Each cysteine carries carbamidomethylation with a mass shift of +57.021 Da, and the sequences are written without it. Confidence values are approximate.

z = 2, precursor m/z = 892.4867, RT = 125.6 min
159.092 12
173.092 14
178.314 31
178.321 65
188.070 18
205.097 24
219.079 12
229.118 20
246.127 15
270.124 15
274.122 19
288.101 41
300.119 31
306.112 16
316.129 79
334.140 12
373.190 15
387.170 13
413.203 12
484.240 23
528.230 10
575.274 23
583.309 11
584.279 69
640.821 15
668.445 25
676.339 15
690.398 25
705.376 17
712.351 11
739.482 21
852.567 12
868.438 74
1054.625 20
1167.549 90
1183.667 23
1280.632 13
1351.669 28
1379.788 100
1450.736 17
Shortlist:
- SMSVPVESDIAPVARLL (99%)
Chemical formula: C78H134N20O25S
Calculated monoisotopic mass: 1782.9550 Da
Error: +2.2 ppm
Cleavages seen: 8 of 16
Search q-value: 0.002
Organism: Bos taurus
Assigned peaks:
m/z 1379.788: y13
m/z 288.101: b3-H2O
m/z 668.445: y6
m/z 690.398: y13++
m/z 1183.667: y11
m/z 739.482: y7
m/z 1054.625: y10
m/z 306.112: b3
m/z 387.170: b4-H2O
m/z 413.203: internal PVES
m/z 852.567: y8
m/z 219.079: b2
m/z 528.230: internal PVESD

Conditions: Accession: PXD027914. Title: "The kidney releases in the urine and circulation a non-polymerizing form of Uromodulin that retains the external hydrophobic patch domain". The origin of the sample is Homo sapiens. Sample conditions: method: Orbitrap Fusion Lumos, chymotrypsin digest, EThcD. Digestion of the proteins employed chymotrypsin. Which fragmentation method? HCD.